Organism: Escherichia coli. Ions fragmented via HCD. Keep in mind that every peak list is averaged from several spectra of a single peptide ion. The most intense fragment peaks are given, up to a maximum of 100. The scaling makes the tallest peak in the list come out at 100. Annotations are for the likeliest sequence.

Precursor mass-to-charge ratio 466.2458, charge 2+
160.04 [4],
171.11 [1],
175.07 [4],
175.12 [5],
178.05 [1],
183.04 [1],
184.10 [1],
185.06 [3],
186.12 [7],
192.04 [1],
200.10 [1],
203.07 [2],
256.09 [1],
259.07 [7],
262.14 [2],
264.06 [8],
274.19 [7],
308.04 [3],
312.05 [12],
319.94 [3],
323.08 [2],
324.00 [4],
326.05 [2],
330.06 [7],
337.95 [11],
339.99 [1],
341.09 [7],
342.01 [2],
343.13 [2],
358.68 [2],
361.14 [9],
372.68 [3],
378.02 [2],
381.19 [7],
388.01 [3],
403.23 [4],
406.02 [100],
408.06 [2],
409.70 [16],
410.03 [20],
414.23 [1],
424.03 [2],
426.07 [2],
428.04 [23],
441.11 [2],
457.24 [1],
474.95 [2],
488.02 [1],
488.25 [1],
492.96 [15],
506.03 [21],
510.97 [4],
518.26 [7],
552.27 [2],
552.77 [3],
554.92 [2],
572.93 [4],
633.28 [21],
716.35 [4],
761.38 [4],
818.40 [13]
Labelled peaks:
- 175.12: y(1) +R
- 274.19: y(2) +V
- 403.23: y(3) +E
- 518.26: y(4) +D
- 633.28: y(5) +D
- 761.38: y(6) +K
- 381.19: y(6)++
- 818.40: y(7) +G
- 409.70: y(7)++
- 171.11: b(2) +LG
- 414.23: b(4) +KD
- 372.68: y(6)-NH3++
- 457.24: parent-H2O++
Top hit: LGKDDEVR, confident, 99%
Modifications: none
Molecular formula: C38H66N12O15
Theoretical neutral mass: 930.4771 Da
Share of listed intensity explained: 22%
Bonds covered: 7 of 7
Source protein: Formate acetyltransferase 1 (pflB, P09373)
Order not fixed by the main ion series: none